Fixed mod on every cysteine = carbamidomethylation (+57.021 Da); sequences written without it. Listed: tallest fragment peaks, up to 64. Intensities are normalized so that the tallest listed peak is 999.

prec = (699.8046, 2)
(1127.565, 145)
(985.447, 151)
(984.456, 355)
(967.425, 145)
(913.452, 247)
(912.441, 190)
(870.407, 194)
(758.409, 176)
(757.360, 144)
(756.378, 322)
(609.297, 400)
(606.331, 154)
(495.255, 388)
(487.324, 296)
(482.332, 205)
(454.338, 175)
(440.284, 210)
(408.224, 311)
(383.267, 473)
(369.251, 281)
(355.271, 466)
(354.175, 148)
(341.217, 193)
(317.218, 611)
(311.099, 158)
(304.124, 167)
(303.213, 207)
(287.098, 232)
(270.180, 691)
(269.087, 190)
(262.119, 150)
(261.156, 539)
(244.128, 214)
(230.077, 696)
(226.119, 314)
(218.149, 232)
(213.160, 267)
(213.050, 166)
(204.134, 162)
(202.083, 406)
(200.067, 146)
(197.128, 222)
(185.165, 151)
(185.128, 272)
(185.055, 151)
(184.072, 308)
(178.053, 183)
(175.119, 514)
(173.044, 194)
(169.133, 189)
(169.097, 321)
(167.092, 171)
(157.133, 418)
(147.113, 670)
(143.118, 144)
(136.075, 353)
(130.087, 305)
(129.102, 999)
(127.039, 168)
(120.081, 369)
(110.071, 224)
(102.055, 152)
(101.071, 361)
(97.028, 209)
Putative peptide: NDGQNNFNSFNK, probability 99%
Modifications: none
Monoisotopic mass: 1397.5960 Da
Precursor error: -1.0 ppm
Share of listed intensity explained: 38%
Protein: Nucleolar protein 5, putative (PF3D7_1008800, Q8IJV7)
Organism: Plasmodium falciparum
Order taken from the database: N1-D2, N6-F7
Fragment annotation: 129.10 = y(1)-H2O, 230.08 = b(2), 147.11 = y(1), 261.16 = y(2), 202.08 = a(2), 609.30 = y(5), 495.26 = y(4), 120.08 = imm F, 101.07 = imm Q, 984.46 = y(8), 408.22 = y(3), 130.09 = y(1)-NH3, 287.10 = b(3), 244.13 = y(2)-NH3, 870.41 = y(7), 269.09 = b(3)-H2O, 213.05 = b(2)-NH3, 967.43 = y(8)-NH3

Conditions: Sample: Plasmodium falciparum 3D7. Conditions of this sample: material: parasite lysate (asexual erythrocytic stages); genotype: GFP-expressing control; treatment: GFP-Trap immunoprecipitation; time: asynchronous culture; medium: RPMI 1640-albumax with human erythrocytes; extract: GFP-Trap eluate, in-gel tryptic digest. Digested with trypsin. The mass spectrometer used was Q Exactive HF, with HCD as the fragmentation method.